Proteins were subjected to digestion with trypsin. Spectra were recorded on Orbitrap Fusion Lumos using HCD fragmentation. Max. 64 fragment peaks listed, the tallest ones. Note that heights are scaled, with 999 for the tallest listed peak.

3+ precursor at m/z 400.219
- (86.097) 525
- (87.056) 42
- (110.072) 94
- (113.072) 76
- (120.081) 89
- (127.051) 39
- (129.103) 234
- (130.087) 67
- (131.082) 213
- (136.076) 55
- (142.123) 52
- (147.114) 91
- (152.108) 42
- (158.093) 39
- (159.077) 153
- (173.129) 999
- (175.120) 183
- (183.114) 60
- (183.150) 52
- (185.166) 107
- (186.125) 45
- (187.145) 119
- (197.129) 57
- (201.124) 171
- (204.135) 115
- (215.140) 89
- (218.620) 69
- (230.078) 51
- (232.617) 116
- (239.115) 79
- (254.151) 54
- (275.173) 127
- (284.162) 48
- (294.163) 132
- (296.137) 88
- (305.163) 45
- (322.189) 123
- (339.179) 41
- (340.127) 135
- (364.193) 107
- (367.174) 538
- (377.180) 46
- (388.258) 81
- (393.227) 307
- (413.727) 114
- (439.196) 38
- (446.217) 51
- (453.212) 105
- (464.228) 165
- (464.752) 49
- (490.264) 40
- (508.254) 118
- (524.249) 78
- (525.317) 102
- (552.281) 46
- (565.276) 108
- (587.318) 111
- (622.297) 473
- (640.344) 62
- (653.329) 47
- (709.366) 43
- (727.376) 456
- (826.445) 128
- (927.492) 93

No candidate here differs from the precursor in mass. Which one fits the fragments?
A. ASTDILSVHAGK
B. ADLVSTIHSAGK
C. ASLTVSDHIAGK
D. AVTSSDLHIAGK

C, sequence ASLTVSDHIAGK.

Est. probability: 99%
Peaks accounted for: {"86.097": "Imm-L/I", "110.072": "Imm-H", "129.103": "y1-H2O", "130.087": "y1-NH3", "131.082": "a2", "147.114": "y1", "159.077": "b2", "186.125": "y2-H2O", "204.135": "y2", "254.151": "b3-H2O", "275.173": "y3", "340.127": "int. SDH", "364.193": "y7++", "388.258": "y4", "413.727": "y8++", "439.196": "int. VSDH", "453.212": "int. SDHI", "525.317": "y5", "640.344": "y6", "709.366": "y7-H2O", "727.376": "y7", "826.445": "y8", "927.492": "y9"}
Probably mixed in: THGAPLGGDAFR (3+, m/z 400.20): y1 175.120, b2 239.115, b3 296.137, y2 322.189, b4 367.174, y3 393.227, b5 464.228, y4 508.254, y5 565.276, y6 622.297